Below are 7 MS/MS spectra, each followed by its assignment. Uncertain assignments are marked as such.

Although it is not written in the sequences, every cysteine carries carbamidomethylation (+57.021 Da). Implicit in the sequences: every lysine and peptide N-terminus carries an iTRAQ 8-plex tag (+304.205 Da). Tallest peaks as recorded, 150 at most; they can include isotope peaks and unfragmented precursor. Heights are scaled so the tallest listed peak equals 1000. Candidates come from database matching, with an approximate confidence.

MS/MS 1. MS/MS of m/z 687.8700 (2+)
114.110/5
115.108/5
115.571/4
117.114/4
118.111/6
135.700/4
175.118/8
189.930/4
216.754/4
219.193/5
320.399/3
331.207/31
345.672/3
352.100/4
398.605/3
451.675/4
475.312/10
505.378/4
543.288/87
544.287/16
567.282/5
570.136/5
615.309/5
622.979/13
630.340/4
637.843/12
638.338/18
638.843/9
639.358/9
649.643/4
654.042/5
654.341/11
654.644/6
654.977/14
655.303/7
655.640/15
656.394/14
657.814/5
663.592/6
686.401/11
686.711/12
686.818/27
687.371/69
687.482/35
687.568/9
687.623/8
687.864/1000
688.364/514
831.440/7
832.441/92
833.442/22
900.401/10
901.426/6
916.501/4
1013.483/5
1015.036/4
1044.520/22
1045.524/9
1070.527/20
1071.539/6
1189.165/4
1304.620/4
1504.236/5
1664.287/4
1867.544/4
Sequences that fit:
1. GLGAGGDPDVGR [0.90]
Labelled peaks: reporter at 114.110, reporter at 115.108, reporter at 117.114, reporter at 118.111, y1 at 175.118, y3 at 331.207, b2 at 475.312, y5 at 543.288, y5+i at 544.287, p^2 at 687.864, p^2+i at 688.364, b7 at 832.441, b7+i at 833.442, y10 at 900.401, y11 at 1013.483, b9 at 1044.520, b9+i at 1045.524

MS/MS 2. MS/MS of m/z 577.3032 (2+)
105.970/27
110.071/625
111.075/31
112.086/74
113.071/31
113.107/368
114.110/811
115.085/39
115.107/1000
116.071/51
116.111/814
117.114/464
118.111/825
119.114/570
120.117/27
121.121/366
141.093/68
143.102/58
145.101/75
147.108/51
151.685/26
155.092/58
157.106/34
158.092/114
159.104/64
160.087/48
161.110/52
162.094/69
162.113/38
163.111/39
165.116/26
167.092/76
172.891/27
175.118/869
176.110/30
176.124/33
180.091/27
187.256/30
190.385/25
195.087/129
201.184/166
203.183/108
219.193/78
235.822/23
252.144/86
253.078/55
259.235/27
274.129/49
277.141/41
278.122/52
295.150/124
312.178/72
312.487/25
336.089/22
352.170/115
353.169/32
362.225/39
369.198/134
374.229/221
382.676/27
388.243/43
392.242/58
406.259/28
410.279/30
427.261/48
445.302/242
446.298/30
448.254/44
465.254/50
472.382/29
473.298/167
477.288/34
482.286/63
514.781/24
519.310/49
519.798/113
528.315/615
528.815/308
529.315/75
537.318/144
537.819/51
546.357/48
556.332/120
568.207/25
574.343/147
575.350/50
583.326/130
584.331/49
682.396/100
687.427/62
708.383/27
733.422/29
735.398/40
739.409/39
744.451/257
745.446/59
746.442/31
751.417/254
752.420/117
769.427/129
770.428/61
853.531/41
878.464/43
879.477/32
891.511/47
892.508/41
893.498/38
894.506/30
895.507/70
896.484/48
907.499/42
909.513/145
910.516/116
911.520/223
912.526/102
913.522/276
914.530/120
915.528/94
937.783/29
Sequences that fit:
1. S[+79.9663]VTLGHR [0.99]
Labelled peaks: H immonium at 110.071, H immonium+i at 111.075, R-NH3 immonium at 112.086, reporter at 113.107, reporter at 114.110, reporter at 115.107, reporter at 116.111, reporter at 117.114, reporter at 118.111, reporter at 119.114, reporter at 120.117, reporter at 121.121, y1-H2O at 157.106, y1-NH3 at 158.092, internal GH-CO at 167.092, y1 at 175.118, internal GH at 195.087, y2-NH3 at 295.150, y2 at 312.178, y3-NH3 at 352.170, y3 at 369.198, y4-NH3 at 465.254, b2-H3PO4 at 473.298, y4 at 482.286, p-H3PO4^2 at 528.315, p-H3PO4^2+i at 528.815, p-H3PO4^2+2i at 529.315, b3-H3PO4 at 574.343, b3-H3PO4+i at 575.350, y5 at 583.326, y5+i at 584.331, y6 at 682.396, b4-H3PO4 at 687.427, b5-H3PO4 at 744.451

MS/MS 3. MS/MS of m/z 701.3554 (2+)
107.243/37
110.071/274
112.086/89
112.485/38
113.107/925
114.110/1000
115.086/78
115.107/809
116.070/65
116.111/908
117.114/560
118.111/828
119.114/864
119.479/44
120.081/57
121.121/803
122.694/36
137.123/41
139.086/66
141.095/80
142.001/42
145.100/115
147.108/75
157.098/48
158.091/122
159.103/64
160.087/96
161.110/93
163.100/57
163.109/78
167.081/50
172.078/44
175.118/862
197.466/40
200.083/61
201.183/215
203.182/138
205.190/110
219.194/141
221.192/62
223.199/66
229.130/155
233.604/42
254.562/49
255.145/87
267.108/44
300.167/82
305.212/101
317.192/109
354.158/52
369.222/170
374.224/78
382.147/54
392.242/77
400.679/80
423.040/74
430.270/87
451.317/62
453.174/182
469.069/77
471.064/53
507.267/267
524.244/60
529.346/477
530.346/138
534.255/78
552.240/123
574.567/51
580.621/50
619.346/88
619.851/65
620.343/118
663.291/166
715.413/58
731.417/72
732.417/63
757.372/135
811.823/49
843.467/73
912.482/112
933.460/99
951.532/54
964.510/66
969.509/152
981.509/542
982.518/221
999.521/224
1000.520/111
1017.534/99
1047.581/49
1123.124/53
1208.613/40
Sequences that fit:
1. SS[+79.9663]QADVIAAR [0.98]
Labelled peaks: R-NH3 immonium at 112.086, reporter at 113.107, reporter at 114.110, reporter at 115.107, reporter at 116.111, reporter at 117.114, reporter at 118.111, reporter at 119.114, reporter at 121.121, y1-NH3 at 158.091, y1 at 175.118, y2-NH3 at 229.130, y3-NH3 at 300.167, intact tag at 305.212, y3 at 317.192, b1 at 392.242, y4 at 430.270, y5 at 529.346, y5+i at 530.346, y7 at 715.413, y8 at 843.467, y9-H3PO4 at 912.482

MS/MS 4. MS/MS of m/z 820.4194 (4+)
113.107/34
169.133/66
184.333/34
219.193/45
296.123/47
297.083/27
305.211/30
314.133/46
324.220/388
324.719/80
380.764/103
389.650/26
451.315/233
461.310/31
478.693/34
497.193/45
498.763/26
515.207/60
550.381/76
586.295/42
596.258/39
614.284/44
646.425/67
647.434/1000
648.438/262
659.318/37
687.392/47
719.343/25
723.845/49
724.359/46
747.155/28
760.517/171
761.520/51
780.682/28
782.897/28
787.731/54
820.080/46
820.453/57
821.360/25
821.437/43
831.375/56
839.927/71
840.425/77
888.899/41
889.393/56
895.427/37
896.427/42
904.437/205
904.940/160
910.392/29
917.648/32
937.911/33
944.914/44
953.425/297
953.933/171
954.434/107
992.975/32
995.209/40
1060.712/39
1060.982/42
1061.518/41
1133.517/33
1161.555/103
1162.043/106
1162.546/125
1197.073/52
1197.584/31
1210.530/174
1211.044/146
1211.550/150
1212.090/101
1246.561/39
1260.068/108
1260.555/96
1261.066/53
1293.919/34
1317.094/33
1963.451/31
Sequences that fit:
1. RVVSSGS[+79.9663]LM[+15.9949]ETNDEPSESGGVIPVK [0.45]
2. RVVSS[+79.9663]GSLM[+15.9949]ETNDEPSESGGVIPVK [0.25]
3. RVVS[+79.9663]SGSLM[+15.9949]ETNDEPSESGGVIPVK [0.20]
Same sequence; the site is what is uncertain.
Labelled peaks, taking the likeliest candidate: reporter at 113.107, internal EPS-H2O at 296.123, intact tag at 305.211, internal EPS at 314.133, y3^2 at 324.220, y3^2+i at 324.719, y4^2 at 380.764, y1 at 451.315, b1 at 461.310, internal PSESGG at 515.207, y2 at 550.381, y3 at 647.434, y3+i at 648.438, b9^2 at 659.318, y11^2 at 687.392, b10^2 at 723.845, y4 at 760.517, y4+i at 761.520, b13^2 at 888.899, b13^2+i at 889.393, b14-H3PO4^2 at 904.437, b14-H3PO4^2+i at 904.940, b14-NH3^2 at 944.914, b14^2 at 953.425, b14^2+i at 953.933, b14^2+2i at 954.434, b20^2 at 1210.530, b21^2 at 1260.068

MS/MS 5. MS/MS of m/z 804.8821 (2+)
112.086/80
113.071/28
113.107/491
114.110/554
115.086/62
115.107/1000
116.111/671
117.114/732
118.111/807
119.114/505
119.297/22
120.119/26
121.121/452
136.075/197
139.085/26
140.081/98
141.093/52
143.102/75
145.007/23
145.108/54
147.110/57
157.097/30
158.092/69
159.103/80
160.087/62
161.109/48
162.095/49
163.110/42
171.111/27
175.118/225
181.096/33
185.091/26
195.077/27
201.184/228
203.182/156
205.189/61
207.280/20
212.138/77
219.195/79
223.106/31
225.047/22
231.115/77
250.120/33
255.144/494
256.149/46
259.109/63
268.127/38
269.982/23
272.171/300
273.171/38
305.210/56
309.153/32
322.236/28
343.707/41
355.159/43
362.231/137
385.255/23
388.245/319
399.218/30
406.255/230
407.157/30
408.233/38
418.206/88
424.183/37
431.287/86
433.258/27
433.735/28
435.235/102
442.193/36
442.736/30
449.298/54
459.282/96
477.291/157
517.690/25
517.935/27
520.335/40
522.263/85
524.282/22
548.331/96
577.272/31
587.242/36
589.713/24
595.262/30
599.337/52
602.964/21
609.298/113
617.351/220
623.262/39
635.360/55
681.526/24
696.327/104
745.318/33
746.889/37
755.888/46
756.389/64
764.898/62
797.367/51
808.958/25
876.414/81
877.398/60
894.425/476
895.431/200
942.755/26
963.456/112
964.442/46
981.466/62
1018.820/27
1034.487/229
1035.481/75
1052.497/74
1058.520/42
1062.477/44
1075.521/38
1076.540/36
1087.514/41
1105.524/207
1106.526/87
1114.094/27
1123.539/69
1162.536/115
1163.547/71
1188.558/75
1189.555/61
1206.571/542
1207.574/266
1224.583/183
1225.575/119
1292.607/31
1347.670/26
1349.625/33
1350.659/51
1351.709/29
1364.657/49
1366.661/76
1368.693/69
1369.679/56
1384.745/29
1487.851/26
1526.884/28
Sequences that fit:
1. TAAS[+79.9663]PTSSSYPR [0.98]
Labelled peaks: R-NH3 immonium at 112.086, reporter at 113.107, reporter at 114.110, reporter at 115.107, reporter at 116.111, reporter at 117.114, reporter at 118.111, reporter at 119.114, reporter at 120.119, reporter at 121.121, Y immonium at 136.075, y1-NH3 at 158.092, y1 at 175.118, y2-NH3 at 255.144, y2-NH3+i at 256.149, y2 at 272.171, intact tag at 305.210, b1 at 406.255, y3-NH3 at 418.206, y3 at 435.235, a2 at 449.298, b2-H2O at 459.282, b2 at 477.291, a3 at 520.335, y4 at 522.263, b3 at 548.331, y5 at 609.298, b4-H3PO4 at 617.351, internal PTSSSY at 623.262, y6 at 696.327, p-H3PO4^2 at 755.888, p-H3PO4^2+i at 756.389, y7 at 797.367, y8-H2O at 876.414, y8-NH3 at 877.398, y8 at 894.425, y8+i at 895.431, y9-H3PO4 at 963.456, y10-H3PO4 at 1034.487, b9-H3PO4 at 1076.540, b8 at 1087.514, y11-H3PO4 at 1105.524, y11-H3PO4+i at 1106.526

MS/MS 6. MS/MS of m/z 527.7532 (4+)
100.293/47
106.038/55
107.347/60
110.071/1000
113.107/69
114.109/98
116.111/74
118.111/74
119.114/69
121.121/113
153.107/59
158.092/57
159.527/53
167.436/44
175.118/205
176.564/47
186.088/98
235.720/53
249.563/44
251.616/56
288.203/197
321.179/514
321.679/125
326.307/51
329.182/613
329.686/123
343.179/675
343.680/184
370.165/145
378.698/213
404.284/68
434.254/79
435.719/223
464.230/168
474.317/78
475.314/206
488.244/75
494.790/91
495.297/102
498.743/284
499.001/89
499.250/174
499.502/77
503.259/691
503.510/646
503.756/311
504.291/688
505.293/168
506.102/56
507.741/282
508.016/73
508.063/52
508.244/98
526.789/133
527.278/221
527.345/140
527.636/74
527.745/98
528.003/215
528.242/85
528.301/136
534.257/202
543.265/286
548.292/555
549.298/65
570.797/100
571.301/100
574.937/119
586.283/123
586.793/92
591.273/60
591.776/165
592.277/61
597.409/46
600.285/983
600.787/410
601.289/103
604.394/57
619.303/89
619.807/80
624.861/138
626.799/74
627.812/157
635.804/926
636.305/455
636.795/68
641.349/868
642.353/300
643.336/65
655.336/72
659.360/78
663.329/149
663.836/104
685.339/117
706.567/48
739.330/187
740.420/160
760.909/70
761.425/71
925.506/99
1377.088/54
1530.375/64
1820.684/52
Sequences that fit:
1. EGGHANGSANAVHFS[+79.9663]LR [0.99]
Labelled peaks: H immonium at 110.071, reporter at 113.107, reporter at 114.109, reporter at 116.111, reporter at 118.111, reporter at 119.114, reporter at 121.121, y1-NH3 at 158.092, y1 at 175.118, internal AN at 186.088, y2 at 288.203, y5-H3PO4^2 at 321.179, y5-H3PO4^2+i at 321.679, b4^2 at 343.179, b4^2+i at 343.680, y5^2 at 370.165, b5^2 at 378.698, b1 at 434.254, b6^2 at 435.719, b7^2 at 464.230, b8-H2O^2 at 498.743, p-H3PO4^4 at 503.259, p-H3PO4^4+i at 503.510, p-H3PO4^4+2i at 503.756, y4-H3PO4 at 504.291, y4-H3PO4+i at 505.293, b8^2 at 507.741, b8^2+i at 508.244, b9-H2O^2 at 534.257, b9^2 at 543.265, b3 at 548.292, b3+i at 549.298, y11-H3PO4^2 at 570.797, y11-H3PO4^2+i at 571.301, y10^2 at 591.273, b10-NH3^2 at 591.776, b10-NH3^2+i at 592.277, b10^2 at 600.285, b10^2+i at 600.787, b10^2+2i at 601.289, b11-H2O^2 at 626.799, y12-H3PO4^2 at 627.812, b11^2 at 635.804, b11^2+i at 636.305, y5-H3PO4 at 641.349, y5-H3PO4+i at 642.353, y13-H3PO4^2 at 663.329, y13-H3PO4^2+i at 663.836, b12^2 at 685.339, y5 at 739.330, y6-H3PO4 at 740.420

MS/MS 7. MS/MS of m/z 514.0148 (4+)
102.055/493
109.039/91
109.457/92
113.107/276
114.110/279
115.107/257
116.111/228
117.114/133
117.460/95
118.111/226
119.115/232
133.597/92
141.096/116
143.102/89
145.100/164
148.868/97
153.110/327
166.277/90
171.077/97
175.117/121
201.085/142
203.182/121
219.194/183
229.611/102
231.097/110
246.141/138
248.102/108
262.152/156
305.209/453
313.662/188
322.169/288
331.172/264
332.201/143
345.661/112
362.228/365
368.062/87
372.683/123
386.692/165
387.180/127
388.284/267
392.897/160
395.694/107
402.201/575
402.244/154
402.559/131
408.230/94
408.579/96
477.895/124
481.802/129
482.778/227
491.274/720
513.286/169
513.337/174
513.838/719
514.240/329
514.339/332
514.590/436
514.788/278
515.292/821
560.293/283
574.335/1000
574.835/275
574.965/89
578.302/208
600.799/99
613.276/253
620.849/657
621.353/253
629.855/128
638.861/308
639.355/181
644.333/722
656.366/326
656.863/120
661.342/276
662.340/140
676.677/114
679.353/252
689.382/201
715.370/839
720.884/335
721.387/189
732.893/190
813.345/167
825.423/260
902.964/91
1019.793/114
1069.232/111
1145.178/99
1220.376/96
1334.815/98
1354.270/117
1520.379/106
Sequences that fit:
1. GESTEKAELAS[+79.9663]SR [0.75]
2. GESTEKAELASS[+79.9663]R [0.20]
Same sequence; the site is what is uncertain.
Labelled peaks, taking the likeliest candidate: E immonium at 102.055, reporter at 113.107, reporter at 114.110, reporter at 115.107, reporter at 116.111, reporter at 117.114, reporter at 118.111, reporter at 119.115, y1 at 175.117, internal AE at 201.085, internal TE at 231.097, y2 at 262.152, intact tag at 305.209, y3-H3PO4 at 331.172, b1 at 362.228, y4-H3PO4 at 402.201, b2 at 491.274, b3-H2O at 560.293, y8-H3PO4^2 at 574.335, y8-H3PO4^2+i at 574.835, b3 at 578.302, y5 at 613.276, b6^2 at 620.849, b6^2+i at 621.353, y9-H3PO4^2 at 638.861, y6-H3PO4 at 644.333, b7^2 at 656.366, b7^2+i at 656.863, b4-H2O at 661.342, b4-H2O+i at 662.340, b4 at 679.353, y10-H3PO4^2 at 689.382, y7-H3PO4 at 715.370, b8^2 at 720.884, b8^2+i at 721.387, y11-H3PO4^2 at 732.893, y7 at 813.345

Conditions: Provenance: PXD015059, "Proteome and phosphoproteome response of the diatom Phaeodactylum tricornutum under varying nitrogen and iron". Sample: Phaeodactylum tricornutum. Cleavage enzyme: trypsin. Instrument = LTQ Orbitrap Velos.